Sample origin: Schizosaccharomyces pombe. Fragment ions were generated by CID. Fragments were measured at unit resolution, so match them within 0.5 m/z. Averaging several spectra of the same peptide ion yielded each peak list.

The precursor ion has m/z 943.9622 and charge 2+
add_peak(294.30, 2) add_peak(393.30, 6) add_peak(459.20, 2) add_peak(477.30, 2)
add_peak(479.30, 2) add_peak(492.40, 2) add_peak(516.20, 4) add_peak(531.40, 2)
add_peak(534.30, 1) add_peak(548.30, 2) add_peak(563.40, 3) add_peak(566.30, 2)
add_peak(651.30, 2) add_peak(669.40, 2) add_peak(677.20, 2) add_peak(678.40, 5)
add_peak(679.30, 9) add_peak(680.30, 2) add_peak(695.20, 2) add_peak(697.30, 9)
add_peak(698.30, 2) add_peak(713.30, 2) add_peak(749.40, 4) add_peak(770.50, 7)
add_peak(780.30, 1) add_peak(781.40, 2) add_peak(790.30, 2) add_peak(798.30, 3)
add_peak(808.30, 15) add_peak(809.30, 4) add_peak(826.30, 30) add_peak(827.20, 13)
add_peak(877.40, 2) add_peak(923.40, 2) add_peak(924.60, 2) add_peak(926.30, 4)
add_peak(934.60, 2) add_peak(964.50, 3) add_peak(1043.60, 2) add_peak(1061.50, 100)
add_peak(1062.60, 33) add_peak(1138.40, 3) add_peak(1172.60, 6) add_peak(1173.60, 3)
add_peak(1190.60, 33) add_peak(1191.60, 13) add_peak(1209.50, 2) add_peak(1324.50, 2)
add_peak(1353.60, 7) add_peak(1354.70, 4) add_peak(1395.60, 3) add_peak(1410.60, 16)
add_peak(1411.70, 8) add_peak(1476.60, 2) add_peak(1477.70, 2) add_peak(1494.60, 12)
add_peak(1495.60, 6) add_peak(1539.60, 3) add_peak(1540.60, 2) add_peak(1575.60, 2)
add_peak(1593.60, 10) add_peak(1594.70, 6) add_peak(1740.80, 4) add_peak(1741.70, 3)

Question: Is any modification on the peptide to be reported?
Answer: No modifications to list.

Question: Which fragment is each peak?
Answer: 294.30 = y2 | 393.30 = y3 | 563.40 = y5 | 678.40 = y6 | 749.40 = y7 | 964.50 = y9 | 1061.50 = y10 | 1190.60 = y11 | 1353.60 = y12 | 1410.60 = y13 | 1539.60 = y14 | 770.50 = y14(2+) | 477.30 = b4 | 697.30 = b6 | 826.30 = b7 | 923.40 = b8 | 1138.40 = b10 | 1209.50 = b11 | 1324.50 = b12 | 1395.60 = b13 | 1494.60 = b14 | 1593.60 = b15 | 1740.80 = b16 | 1172.60 = y11-18 | 459.20 = b4-18 | 516.20 = b5-18 | 679.30 = b6-18 | 808.30 = b7-18 | 1476.60 = b14-18 | 669.40 = a6 | 798.30 = a7 | 698.30 = b6 13C | 827.20 = b7 13C | 1062.60 = y10 13C | 1191.60 = y11 13C | 1354.70 = y12 13C | 1411.70 = y13 13C | 1495.60 = b14 13C | 1540.60 = y14 13C | 1594.70 = b15 13C | 1741.70 = b16 13C

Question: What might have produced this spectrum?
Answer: SFIEGYEPSQADAVVFK (prob. 99%)